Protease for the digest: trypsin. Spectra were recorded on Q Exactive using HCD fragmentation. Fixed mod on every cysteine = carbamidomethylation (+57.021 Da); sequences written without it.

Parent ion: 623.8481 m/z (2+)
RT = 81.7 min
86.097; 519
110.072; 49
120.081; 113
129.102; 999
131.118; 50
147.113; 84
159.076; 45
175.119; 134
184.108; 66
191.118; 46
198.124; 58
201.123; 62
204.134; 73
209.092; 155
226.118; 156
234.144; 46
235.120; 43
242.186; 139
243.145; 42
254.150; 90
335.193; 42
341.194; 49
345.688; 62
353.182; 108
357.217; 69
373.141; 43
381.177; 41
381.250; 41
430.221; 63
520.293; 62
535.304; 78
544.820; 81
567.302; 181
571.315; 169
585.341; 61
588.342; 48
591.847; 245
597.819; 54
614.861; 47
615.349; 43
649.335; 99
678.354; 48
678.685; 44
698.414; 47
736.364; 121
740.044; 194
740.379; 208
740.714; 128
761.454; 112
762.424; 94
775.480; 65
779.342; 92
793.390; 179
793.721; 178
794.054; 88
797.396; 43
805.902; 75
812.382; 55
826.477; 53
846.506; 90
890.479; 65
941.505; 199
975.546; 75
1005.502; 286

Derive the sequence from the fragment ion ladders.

Precursor at m/z 623.8481 and 2+, hence neutral mass 1245.682 Da.

The y series is read from the C-terminus and starts from water plus a proton (19.018):
y1 175.119: +156.101 = R
y? 520.293: +345.174 = a gap of unknown composition
y? 649.335: +129.042 = E
y? 762.424: +113.089 = L/I
y? 890.479: +128.055 = Q
y? 1005.502: +115.023 = D
Remainder from the last y ion to MH+: 241.19 = possibly K + L/I (order not shown)

The b ions, taken from the N-terminus, build up from a proton (1.007):
b2 242.186: +241.179 = possibly K + L/I (order not shown)
b3 357.217: +115.031 = D
b? 826.477: +469.260 = a gap of unknown composition
Step from the final b ion to the whole peptide (MH+ - H2O): 402.20 = a gap of unknown composition

Joining the ladders at b 826.477 and y 520.293: 99.07 = V
Joining the ladders at b 826.477 and y 175.119: 246.10 = possibly M(+15.99) + V (order not shown)

Sequence with mass gaps: <gap 241.179>DQLEV<gap 246.10>R. Mass does not tell L from I, so L stands for either.

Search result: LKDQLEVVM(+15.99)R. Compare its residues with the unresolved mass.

- LK: calculated 241.179, observed 241.179
- VM(+15.99): calculated 246.104, observed 246.10
Total: 1245.675 Da calculated, 1245.682 Da from the precursor.

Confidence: strong
Peak identities: immonium L/I at 86.097, y1 at 175.119, b2 at 242.186, b3 at 357.217, y4 at 520.293, y9-CH4SO²⁺ at 535.304, y9²⁺ at 567.302, parent-CH4SO²⁺ at 591.847, y5 at 649.335, y6 at 762.424, b7 at 826.477, y7 at 890.479, y8-CH4SO at 941.505, y8 at 1005.502